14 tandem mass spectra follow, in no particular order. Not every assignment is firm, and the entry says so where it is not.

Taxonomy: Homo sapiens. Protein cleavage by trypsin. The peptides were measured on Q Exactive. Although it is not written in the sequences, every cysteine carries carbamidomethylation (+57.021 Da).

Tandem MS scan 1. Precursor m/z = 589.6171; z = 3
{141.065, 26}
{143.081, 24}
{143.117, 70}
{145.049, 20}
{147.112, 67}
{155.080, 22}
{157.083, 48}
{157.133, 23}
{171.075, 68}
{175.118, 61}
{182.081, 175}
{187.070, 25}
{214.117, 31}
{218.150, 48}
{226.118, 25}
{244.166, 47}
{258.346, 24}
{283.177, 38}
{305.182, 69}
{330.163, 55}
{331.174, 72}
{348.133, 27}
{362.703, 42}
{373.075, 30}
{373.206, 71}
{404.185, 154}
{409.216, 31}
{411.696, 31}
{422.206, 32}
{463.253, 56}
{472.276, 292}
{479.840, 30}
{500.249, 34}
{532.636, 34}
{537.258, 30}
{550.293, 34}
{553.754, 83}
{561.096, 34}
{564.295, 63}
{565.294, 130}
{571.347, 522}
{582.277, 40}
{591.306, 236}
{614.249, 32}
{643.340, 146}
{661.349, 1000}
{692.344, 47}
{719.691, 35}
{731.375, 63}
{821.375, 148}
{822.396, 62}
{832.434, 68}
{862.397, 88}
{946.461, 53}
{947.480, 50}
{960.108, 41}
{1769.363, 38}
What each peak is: 147.112 (y1 +K), 305.182 (y3 +TG), 463.253 (y5 +GT), 564.295 (y6 +T), 661.349 (y7 +P), 331.174 (y7²⁺), 821.375 (y8 +C), 244.166 (b2 +TK[+14.0157]), 373.206 (b3 +E), 472.276 (b4 +V), 571.347 (b5 +V), 731.375 (b6 +C), 832.434 (b7 +T), 946.461 (b8 +N), 553.754 (b9²⁺ +C), 643.340 (y7-H2O)
Matches:
1. TK[+14.0157]EVVCTNCPTGTTGK	very likely

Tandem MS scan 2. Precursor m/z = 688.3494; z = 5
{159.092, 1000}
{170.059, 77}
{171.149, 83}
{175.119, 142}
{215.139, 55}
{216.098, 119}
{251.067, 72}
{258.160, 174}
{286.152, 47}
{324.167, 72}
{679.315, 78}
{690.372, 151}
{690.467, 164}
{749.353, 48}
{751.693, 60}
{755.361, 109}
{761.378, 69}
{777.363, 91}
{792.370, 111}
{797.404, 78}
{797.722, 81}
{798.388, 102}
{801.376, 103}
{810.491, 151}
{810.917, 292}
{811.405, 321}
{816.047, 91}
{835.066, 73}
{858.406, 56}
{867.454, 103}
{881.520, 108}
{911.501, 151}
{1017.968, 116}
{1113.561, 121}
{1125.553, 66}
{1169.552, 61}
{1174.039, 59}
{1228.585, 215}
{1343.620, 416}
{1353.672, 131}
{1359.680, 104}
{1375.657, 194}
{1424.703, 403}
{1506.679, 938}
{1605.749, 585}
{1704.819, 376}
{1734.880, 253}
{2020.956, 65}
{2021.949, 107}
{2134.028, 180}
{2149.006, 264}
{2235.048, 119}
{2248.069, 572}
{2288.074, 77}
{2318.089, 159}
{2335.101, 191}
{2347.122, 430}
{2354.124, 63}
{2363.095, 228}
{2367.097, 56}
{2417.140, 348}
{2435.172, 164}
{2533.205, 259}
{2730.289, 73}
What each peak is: 175.119 (y1 +R), 911.501 (y8), 1113.561 (y10 +SD), 1228.585 (y11 +D), 1343.620 (y12 +D), 1506.679 (y13 +Y), 1605.749 (y14 +V), 1704.819 (y15 +V), 324.167 (b3 +SVH), 801.376 (b6 +WYQ), 1353.672 (b11), 1424.703 (b12 +A), 761.378 (b13²⁺ +P), 810.917 (b14²⁺ +V), 867.454 (b15²⁺ +L), 286.152 (y2-H2O), 159.092 (imm(W))
Matches:
1. SVHWYQQK[+14.0157]PGQAPVLVVYDDSDRPSGIPER	long shot

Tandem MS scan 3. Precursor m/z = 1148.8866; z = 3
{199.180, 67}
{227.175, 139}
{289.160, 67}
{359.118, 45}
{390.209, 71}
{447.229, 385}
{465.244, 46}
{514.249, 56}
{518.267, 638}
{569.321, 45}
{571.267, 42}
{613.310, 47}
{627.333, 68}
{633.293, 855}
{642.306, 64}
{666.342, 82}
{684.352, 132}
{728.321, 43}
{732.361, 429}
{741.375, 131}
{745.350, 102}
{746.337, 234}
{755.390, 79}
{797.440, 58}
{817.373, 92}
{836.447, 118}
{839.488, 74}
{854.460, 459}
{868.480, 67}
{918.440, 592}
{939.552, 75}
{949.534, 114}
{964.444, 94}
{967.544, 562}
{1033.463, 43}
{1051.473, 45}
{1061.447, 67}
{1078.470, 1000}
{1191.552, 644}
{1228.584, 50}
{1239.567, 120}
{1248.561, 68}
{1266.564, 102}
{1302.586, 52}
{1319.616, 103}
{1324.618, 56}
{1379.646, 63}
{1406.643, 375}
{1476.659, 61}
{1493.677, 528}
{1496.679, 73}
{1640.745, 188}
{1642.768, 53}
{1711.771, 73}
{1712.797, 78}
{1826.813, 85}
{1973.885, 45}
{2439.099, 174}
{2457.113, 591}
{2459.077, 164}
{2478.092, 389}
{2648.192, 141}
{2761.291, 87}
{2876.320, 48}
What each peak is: no ion series assigned
Matches: no peptide assigned

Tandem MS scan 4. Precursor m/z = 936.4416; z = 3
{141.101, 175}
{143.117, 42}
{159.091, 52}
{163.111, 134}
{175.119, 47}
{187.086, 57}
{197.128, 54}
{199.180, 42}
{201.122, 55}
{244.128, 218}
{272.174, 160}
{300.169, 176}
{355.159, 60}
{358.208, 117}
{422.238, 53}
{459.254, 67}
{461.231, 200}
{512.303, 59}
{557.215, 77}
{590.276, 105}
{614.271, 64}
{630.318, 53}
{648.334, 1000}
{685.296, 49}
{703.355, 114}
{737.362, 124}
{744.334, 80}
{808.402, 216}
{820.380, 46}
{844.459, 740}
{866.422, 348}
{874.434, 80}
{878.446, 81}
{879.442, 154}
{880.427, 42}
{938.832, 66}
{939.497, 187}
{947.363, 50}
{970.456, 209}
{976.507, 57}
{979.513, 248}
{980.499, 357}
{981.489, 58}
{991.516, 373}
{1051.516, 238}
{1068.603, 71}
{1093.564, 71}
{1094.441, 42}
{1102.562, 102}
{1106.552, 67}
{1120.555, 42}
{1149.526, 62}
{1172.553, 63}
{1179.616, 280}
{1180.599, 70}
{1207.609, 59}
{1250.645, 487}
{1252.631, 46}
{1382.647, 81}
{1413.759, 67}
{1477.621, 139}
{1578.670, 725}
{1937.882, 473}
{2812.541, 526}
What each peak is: 737.362 (y7), 808.402 (y8 +A), 879.442 (y9 +A), 980.499 (y10 +T), 1051.516 (y11 +A), 878.446 (b7), 991.516 (b8 +L), 1106.552 (b9 +D), 1382.647 (b11 +FE)
Matches:
1. EK[+14.0157]LCYVALDFENEMATAASSSSLEK	long shot
2. E[+14.0157]KLCYVALDFENEMATAASSSSLEK	long shot
These differ only in where the modification sits.

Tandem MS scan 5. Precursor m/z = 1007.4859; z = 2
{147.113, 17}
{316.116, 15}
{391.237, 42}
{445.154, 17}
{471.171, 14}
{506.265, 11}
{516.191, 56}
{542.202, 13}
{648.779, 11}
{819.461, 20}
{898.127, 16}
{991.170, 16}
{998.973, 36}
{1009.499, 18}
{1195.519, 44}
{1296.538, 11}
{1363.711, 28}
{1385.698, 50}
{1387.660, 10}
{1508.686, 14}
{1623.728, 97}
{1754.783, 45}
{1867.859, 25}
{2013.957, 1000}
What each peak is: 147.113 (y1 +K), 391.237 (y3 +MI), 506.265 (y4 +D), 819.461 (y7 +TIV), 1385.698 (y12), 316.116 (b3 +DAE), 445.154 (b4 +E), 516.191 (b5 +A), 1195.519 (b11), 1296.538 (b12 +T), 1508.686 (b14 +IV), 1623.728 (b15 +D), 1754.783 (b16 +M), 1867.859 (b17 +I), 998.973 (prec-NH3²⁺), 2013.957 (prec)
Matches:
1. DAEEAISQTIDTIVDMIK and a sodium ion in place of a proton (+21.982 Da), position not fixed by the fragments	very likely

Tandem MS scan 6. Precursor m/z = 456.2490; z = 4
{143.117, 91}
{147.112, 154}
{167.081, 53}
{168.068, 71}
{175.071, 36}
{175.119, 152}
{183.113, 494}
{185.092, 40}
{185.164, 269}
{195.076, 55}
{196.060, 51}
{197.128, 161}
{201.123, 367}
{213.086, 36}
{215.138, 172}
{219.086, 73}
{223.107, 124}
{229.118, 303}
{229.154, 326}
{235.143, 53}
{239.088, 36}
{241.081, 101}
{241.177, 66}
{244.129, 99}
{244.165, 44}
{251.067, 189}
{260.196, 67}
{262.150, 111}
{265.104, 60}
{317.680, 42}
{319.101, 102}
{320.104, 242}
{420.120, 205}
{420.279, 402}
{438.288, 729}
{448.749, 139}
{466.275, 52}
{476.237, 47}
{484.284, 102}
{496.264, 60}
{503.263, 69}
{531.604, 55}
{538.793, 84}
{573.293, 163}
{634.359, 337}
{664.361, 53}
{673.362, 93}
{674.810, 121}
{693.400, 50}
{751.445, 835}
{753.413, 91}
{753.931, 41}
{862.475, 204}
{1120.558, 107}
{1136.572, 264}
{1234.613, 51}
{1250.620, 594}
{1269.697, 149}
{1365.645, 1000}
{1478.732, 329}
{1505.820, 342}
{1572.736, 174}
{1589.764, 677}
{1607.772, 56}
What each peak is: 147.112 (y1 +K), 466.275 (y3 +YR), 693.400 (y5 +QV), 538.793 (y9²⁺), 1505.820 (y13), 753.413 (y13²⁺), 229.118 (b2 +ID), 201.123 (a2)
Matches:
1. IDSPGFKPASQQVYRK as its M+1 isotope	toss-up

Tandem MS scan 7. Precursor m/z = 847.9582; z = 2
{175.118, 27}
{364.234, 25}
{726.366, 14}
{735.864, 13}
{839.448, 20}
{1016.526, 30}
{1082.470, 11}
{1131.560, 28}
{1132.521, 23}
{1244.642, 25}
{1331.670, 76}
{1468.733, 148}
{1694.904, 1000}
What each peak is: no ion series assigned
Matches: no confident match

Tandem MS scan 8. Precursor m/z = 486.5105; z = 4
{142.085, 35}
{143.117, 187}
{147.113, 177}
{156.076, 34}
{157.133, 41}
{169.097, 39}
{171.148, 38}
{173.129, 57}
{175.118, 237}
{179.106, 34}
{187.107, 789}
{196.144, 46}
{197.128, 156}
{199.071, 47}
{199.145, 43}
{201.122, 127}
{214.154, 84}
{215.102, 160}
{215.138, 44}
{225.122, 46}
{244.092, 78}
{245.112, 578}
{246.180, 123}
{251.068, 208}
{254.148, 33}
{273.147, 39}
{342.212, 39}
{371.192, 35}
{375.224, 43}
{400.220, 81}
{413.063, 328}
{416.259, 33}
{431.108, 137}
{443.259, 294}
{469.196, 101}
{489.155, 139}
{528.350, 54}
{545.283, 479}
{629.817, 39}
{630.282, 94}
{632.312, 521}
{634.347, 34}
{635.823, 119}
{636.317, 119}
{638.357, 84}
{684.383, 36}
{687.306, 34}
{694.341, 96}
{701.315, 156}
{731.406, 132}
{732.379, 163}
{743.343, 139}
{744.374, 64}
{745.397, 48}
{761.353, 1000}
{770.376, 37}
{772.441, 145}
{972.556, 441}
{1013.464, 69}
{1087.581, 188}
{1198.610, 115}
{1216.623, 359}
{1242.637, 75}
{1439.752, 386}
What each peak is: 147.113 (y1 +K), 246.180 (y2 +V), 375.224 (y3 +E), 629.817 (y11²⁺), 694.341 (y12²⁺ +E), 214.154 (b2 +AK[+14.0157]), 342.212 (b3 +Q), 443.259 (b4 +T), 400.220 (b7²⁺ +LEN), 635.823 (b11²⁺), 196.144 (b2-H2O), 197.128 (b2-NH3)
Matches:
1. AK[+14.0157]QTLENERGELANEVK	toss-up

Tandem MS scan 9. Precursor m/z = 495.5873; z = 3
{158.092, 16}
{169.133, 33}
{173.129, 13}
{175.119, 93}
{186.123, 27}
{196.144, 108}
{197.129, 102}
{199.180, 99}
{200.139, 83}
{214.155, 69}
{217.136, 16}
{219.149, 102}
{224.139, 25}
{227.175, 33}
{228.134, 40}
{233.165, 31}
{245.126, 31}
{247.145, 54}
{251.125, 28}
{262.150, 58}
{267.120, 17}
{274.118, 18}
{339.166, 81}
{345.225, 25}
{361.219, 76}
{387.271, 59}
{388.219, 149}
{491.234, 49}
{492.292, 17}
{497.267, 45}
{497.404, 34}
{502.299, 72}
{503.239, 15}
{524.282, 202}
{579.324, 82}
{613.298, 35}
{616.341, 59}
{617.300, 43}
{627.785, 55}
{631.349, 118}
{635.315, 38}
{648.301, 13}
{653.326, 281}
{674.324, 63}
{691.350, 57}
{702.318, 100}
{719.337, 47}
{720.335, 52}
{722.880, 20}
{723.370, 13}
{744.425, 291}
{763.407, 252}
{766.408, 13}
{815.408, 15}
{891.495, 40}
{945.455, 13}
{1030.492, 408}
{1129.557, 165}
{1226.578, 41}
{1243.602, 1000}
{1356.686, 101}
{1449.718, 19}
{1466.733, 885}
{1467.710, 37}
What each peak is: no ion series assigned
Matches: no confident match

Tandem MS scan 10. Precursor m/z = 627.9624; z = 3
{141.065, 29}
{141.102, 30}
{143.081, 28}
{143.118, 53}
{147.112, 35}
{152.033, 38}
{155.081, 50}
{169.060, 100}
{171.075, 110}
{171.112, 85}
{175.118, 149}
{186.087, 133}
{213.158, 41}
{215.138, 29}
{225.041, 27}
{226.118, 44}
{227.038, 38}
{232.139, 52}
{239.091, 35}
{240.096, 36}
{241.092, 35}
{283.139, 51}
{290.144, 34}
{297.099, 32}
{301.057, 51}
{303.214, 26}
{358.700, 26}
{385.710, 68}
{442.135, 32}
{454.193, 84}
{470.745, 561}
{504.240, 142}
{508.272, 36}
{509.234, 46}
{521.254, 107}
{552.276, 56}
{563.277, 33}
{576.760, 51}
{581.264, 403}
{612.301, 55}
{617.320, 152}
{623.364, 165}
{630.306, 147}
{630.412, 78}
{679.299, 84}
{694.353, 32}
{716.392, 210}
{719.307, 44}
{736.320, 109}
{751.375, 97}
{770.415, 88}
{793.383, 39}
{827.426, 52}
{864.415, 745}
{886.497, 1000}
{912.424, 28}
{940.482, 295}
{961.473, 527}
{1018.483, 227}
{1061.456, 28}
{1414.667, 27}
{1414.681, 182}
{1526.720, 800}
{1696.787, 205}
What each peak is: 175.118 (y1 +R), 232.139 (y2 +G), 581.264 (y5 +GYE), 694.353 (y6 +I), 751.375 (y7 +G), 864.415 (y8 +P[+15.9949]), 961.473 (y9 +P), 1018.483 (y10 +G), 630.306 (y12²⁺ +P[+15.9949]Q), 1526.720 (y15 +PP[+15.9949]G), 1696.787 (y17 +P[+15.9949]G), 186.087 (b2 +GQ), 736.320 (b8), 169.060 (b2-NH3), 719.307 (b8-NH3), 143.081 (internal-P[+15.9949]G-CO), 143.118 (internal-GI-CO), 155.081 (internal-GP), 171.075 (internal-P[+15.9949]G), 171.112 (internal-GI), 283.139 (internal-QGP), 504.240 (internal-P[+15.9949]GIGY), 509.234 (internal-PP[+15.9949]GP[+15.9949]Q)
Matches:
1. GQP[+15.9949]GPP[+15.9949]GP[+15.9949]QGPP[+15.9949]GIGYEGR	toss-up
2. GQPGP[+15.9949]P[+15.9949]GP[+15.9949]QGPP[+15.9949]GIGYEGR	long shot
These differ only in where the modification sits.

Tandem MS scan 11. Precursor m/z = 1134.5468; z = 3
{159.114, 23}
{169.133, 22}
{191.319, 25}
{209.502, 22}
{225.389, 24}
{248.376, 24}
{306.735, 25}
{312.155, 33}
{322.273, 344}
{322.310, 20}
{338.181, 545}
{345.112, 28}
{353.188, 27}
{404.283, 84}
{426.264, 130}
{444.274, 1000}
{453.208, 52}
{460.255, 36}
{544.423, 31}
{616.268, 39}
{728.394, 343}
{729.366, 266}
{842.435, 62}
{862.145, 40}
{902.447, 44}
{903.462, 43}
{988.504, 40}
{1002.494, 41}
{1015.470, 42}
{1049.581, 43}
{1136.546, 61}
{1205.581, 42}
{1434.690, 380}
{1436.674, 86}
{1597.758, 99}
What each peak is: 338.181 (y2 +YR), 453.208 (y3 +N[+0.9840]), 616.268 (y4 +Y), 842.435 (y6 +IL), 1434.690 (y12), 1597.758 (y13 +Y), 729.366 (b7), 312.155 (internal-PVD)
Matches:
1. IEGSDKVPVDPATYGQFYGGDSYIILYN[+0.9840]YR	toss-up

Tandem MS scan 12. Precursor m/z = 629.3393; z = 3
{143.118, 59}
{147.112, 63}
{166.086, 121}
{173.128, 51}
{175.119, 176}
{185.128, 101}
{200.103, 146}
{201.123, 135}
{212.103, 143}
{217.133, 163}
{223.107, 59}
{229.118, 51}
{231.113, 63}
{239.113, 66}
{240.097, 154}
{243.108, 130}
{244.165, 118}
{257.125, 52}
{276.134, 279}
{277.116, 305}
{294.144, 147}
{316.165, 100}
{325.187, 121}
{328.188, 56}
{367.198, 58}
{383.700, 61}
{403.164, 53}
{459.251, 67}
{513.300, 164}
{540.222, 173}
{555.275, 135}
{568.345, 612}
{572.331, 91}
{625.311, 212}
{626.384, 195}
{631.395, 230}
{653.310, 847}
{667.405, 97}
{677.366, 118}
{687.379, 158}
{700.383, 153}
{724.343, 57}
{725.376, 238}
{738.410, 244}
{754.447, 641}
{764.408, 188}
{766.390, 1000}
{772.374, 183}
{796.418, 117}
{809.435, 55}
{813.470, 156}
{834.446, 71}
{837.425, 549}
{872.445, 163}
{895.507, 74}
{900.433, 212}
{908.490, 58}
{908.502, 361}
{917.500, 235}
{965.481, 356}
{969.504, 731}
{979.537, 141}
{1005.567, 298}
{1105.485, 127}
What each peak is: 147.112 (y1 +K), 367.198 (y3 +YG), 555.275 (y5 +TS), 725.376 (y7 +AV), 872.445 (y8 +F), 969.504 (y9 +P), 513.300 (b5), 626.384 (b6 +L), 754.447 (b7 +Q), 917.500 (b8 +Y), 459.251 (b8²⁺), 316.165 (internal-PFA)
Matches:
1. K[+14.0157]ALEGLQYPFAVTSYGK	very likely

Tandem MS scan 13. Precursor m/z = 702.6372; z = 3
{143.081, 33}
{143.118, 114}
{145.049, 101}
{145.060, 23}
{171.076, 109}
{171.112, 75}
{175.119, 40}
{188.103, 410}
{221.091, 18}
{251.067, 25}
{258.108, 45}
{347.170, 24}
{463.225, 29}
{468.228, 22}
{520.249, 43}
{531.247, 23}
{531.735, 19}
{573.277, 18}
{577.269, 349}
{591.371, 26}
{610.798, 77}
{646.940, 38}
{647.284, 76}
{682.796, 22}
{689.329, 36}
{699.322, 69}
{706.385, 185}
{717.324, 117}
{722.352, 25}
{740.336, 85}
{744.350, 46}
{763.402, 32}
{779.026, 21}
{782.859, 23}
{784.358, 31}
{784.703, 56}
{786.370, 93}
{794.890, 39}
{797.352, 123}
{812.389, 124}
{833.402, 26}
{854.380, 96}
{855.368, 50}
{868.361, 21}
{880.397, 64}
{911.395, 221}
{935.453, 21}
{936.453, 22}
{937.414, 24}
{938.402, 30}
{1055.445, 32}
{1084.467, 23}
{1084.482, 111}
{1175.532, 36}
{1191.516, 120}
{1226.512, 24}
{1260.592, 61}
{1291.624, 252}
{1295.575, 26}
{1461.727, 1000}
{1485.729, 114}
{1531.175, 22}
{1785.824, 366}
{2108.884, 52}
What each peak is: 175.119 (y1 +R), 463.225 (y5), 520.249 (y6 +G), 577.269 (y7 +G), 740.336 (y8 +Y), 797.352 (y9 +G), 854.380 (y10 +G), 911.395 (y11 +G), 1055.445 (y13 +GS), 1226.512 (y16 +GGG), 145.060 (b2 +GS), 573.277 (b7), 717.324 (b9 +GS), 880.397 (b10 +Y), 937.414 (b11 +G), 699.322 (b9-H2O), 689.329 (a9)
Matches:
1. GSR[+14.0157]GGSGGSYGGGGSGGGYGGGSGSR	likely

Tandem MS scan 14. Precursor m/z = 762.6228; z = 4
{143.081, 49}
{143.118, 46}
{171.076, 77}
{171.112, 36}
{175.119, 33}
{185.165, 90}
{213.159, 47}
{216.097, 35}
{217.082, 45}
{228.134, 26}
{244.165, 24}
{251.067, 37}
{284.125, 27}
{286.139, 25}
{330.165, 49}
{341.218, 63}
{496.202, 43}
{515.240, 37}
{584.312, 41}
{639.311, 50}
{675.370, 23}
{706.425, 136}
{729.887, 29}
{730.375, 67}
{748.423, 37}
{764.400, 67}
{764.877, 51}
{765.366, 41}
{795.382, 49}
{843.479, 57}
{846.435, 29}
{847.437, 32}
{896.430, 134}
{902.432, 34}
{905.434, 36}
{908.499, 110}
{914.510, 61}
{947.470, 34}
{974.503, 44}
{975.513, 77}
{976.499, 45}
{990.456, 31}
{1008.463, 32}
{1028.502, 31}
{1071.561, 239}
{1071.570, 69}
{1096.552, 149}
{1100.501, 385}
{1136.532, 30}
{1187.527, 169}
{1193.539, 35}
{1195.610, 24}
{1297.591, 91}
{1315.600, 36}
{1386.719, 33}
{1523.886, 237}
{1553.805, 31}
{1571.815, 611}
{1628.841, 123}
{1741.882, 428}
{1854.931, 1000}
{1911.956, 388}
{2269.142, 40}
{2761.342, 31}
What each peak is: 175.119 (y1 +R), 706.425 (y6), 843.479 (y7 +H), 914.510 (y8 +A), 729.887 (y14²⁺), 1571.815 (y15 +P[+15.9949]), 1628.841 (y16 +G), 1741.882 (y17 +P[+15.9949]), 1854.931 (y18 +P[+15.9949]), 1911.956 (y19 +G), 902.432 (y27³⁺), 171.112 (b2 +GL), 286.139 (b3 +D), 1008.463 (b11), 1136.532 (b12 +Q), 1193.539 (b13 +G), 1553.805 (y15-H2O), 947.470 (y19-H2O²⁺), 1096.552 (y22-H2O²⁺), 990.456 (b11-H2O), 143.118 (a2), 143.081 (internal-GP[+15.9949]-CO), 171.076 (internal-GP[+15.9949]), 284.125 (internal-GP[+15.9949]P[+15.9949]), 496.202 (internal-P[+15.9949]P[+15.9949]GPD)
Matches:
1. GLDGP[+15.9949]P[+15.9949]GPDGLQGP[+15.9949]P[+15.9949]GP[+15.9949]P[+15.9949]GTSSVAHGFLITR	long shot
2. GLDGPP[+15.9949]GP[+15.9949]DGLQGP[+15.9949]P[+15.9949]GP[+15.9949]P[+15.9949]GTSSVAHGFLITR	long shot
These differ only in where the modification sits.